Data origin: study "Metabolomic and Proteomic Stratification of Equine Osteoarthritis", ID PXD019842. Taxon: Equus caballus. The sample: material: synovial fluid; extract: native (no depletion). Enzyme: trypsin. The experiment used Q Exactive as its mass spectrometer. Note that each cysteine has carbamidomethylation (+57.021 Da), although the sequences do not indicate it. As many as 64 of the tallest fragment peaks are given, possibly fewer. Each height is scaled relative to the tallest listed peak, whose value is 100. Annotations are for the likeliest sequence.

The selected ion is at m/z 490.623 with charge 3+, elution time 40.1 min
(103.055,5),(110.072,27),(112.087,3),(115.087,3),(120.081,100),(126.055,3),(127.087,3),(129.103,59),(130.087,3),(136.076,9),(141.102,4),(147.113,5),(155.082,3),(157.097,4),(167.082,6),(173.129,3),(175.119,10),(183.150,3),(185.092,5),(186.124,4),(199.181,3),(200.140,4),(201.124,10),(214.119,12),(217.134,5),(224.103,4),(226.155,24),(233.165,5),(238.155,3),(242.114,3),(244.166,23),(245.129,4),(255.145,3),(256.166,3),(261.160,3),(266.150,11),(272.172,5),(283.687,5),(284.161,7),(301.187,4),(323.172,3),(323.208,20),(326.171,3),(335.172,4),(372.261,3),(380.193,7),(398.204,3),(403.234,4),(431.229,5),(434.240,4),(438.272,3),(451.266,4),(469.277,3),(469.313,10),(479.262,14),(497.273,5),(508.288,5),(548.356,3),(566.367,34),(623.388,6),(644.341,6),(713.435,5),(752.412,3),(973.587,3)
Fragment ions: Imm-F (120.081), internal-GP-CO (127.087), a(2)+ (129.103), y(1)-NH3+ (130.087), y(1)+ (147.113), internal-GP (155.082), b(2)+ (157.097), internal-PS-H2O (167.082), internal-PS (185.092), a(3)+ (186.124), b(3)+ (214.119), internal-FP-CO (217.134), internal-GPS-H2O (224.103), y(2)-H2O+ (226.155), internal-FI-CO (233.165), internal-GPS (242.114), y(2)+ (244.166), internal-FP (245.129), internal-FI (261.160), internal-PSV-H2O (266.150), y(5)++ (283.687), internal-PSV (284.161), internal-PPK (323.208), y(3)+ (372.261), b(5)-H2O+ (380.193), b(5)+ (398.204), internal-PSVF (431.229), a(6)+ (469.277), y(4)+ (469.313), b(6)-H2O+ (479.262), b(6)+ (497.273), y(5)+ (566.367), b(7)+ (644.341), y(6)+ (713.435), y(8)+ (973.587)
Shortlist:
1. GVGPSVFIFPPKPK - 99%
Modified residues: none | Molecular formula: C73H112N16O16 | Theoretical neutral mass: 1468.8442 Da | Share of listed intensity explained: 74% | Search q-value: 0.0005 | Protein's organism: Equus caballus | Observed mass: 1468.847 Da | Termini: one end was not made by the enzyme | Order taken from the database: G1-V2, P4-S5